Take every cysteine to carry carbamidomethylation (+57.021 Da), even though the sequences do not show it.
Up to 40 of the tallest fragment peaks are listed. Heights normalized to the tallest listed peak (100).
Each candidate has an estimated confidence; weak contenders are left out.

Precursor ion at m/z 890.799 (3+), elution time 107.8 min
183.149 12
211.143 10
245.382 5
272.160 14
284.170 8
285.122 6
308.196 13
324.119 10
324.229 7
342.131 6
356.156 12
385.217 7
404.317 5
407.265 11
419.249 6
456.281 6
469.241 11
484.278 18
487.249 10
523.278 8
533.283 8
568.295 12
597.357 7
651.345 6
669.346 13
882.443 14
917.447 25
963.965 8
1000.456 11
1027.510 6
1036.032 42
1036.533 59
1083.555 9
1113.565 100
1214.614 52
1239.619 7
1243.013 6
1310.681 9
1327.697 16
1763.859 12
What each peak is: 284.170 is y2; 385.217 is y3; 1000.456 is y8; 1763.859 is y16; 882.443 is y16^2; 1036.032 is y19^2; 487.249 is b5; 1027.510 is y19-NH3^2; 1083.555 is y20-H2O^2; 469.241 is b5-H2O; 272.160 is int SAL; 308.196 is int LPP; 1036.533 is y19^2+i
Proposed peptide: ISQSALPPLPGSPAIQINGEWETHK
ID confidence: fairly high, 90%
Mods: none
Intensity explained: 35%
Bonds covered: 6 of 24
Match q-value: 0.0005
Protein match: Rho GTPase-activating protein 12 (ARHGAP12, Q8IWW6)
Residues: 251-275
Taxon: Homo sapiens
Observed mass: 2669.375 Da
Looks chimeric with: EDPLLTPVPASENPFR/2 at m/z 891.45, with 533.283 is y4; 568.295 is b5; 669.346 is b6; 917.447 is y8; 1113.565 is y10; 1214.614 is y11; 1327.697 is y12

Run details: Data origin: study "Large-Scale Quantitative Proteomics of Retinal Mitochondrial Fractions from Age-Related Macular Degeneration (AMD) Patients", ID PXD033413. Taxonomy: Homo sapiens. Recorded for this sample: material: retinal pigment epithelium, organelle-enriched fraction; clinical group: no AMD (Minnesota Grading System stage 1). Enzyme used for proteolysis: trypsin. Instrument: Orbitrap Fusion Lumos.